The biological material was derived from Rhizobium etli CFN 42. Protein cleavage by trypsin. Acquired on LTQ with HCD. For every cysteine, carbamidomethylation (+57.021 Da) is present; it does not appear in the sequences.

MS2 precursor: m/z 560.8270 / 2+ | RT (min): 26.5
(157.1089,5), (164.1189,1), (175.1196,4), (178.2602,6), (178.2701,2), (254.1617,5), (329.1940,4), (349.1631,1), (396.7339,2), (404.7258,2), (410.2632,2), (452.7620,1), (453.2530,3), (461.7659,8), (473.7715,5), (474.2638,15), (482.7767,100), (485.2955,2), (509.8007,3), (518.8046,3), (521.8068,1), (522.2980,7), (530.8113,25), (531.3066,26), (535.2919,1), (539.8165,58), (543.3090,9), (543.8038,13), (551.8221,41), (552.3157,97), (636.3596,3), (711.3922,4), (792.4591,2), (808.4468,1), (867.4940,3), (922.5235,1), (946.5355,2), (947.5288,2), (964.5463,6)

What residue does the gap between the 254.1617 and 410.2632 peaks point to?
The spacing comes out at 156.1015. That corresponds to arginine (R), residue mass 156.1011.

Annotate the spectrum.
y1 +R 175.1196
y3 +PG 329.1940
y4 +R 485.2955
y6 +PE 711.3922
y7 +R 867.4940
y8 +P 964.5463
y8^2 482.7767
b2 +RP 254.1617
b3 +R 410.2632
b5 +PE 636.3596
b6 +R 792.4591
b6^2 396.7339
b8 +PG 946.5355
b8^2 473.7715
y1-H2O 157.1089
y8-NH3^2 474.2638
precursor-H2O^2 551.8221
precursor-NH3^2 552.3157

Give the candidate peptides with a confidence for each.
RPRPERPGR
Confidence in the match: confident

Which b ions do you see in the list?
b2, b3, b5, b6 and b8.